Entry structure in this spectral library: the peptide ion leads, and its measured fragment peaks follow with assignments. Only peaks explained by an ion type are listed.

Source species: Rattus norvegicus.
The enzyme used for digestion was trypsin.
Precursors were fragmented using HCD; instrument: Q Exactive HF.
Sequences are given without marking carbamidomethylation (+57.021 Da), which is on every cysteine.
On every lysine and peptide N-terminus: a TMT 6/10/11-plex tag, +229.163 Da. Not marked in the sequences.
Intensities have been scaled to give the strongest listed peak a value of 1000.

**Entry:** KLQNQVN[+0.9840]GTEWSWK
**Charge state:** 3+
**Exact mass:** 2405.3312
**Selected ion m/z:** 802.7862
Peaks
pk 642.889 1000 b7 2+
pk 535.840 703 b5 2+
pk 585.374 502 b6 2+
pk 1122.582 483 y7
pk 797.114 470 precursor-NH3 3+
pk 376.276 404 y1
pk 1237.606 390 y8
pk 230.170 384 tag ion
pk 649.389 360 y3
pk 562.357 246 y2
pk 835.466 241 y4
pk 796.784 216 precursor-H2O 3+
pk 786.444 203 b10 2+
pk 471.811 145 b4 2+
pk 414.789 116 b3 2+
pk 671.401 107 b8 2+
pk 1169.743 94 b6
pk 964.508 90 y5
$$$$
Est. probability: 99%

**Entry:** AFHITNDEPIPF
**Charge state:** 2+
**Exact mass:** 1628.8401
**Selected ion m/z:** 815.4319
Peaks
pk 263.139 1000 y2
pk 514.772 345 b7 2+
pk 230.170 313 tag ion
pk 579.293 273 b8 2+
pk 627.821 254 b9 2+
pk 585.333 197 b3
pk 1157.583 170 b8
pk 698.420 163 b4
pk 1028.537 158 b7
pk 342.130 145 internal DEP
pk 120.081 107 immonium F
pk 1367.718 96 b10
pk 506.261 76 b7-NH3 2+
pk 619.311 75 b9-NH3 2+
pk 110.072 74 immonium H
pk 1339.719 74 a10
pk 227.102 64 internal EP
pk 570.784 63 b8-NH3 2+
pk 1254.636 59 b9
pk 448.274 59 b2
$$$$
Est. probability: 99%

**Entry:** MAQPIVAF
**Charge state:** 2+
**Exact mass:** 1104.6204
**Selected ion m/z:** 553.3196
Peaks
pk 560.307 1000 b3
pk 183.150 350 internal PI-CO
pk 166.087 314 y1
pk 770.444 309 b5
pk 120.081 216 immonium F
pk 237.124 148 y2
pk 230.170 132 tag ion
pk 171.113 110 internal VA
pk 432.248 94 b2
pk 742.449 83 a5
pk 869.510 76 b6
pk 143.118 51 internal VA-CO
pk 361.213 44 b1
pk 657.359 43 b4
pk 532.309 40 a3
pk 449.275 33 y4
pk 104.054 32 immonium M
pk 211.145 29 internal PI
pk 101.072 28 immonium Q
$$$$
Est. probability: 99%

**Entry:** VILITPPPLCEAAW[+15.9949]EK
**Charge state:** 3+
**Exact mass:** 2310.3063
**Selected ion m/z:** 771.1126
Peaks
pk 376.275 1000 y1
pk 230.171 679 tag ion
pk 778.433 434 y4
pk 505.319 410 y2
pk 668.489 400 b4
pk 751.535 288 b5-H2O
pk 723.362 283 y10 2+
pk 707.399 283 y3
pk 442.323 180 b2
pk 555.411 174 b3
pk 849.464 156 y5
pk 329.239 145 b1
pk 405.250 139 internal PPPL
$$$$
Est. probability: 90%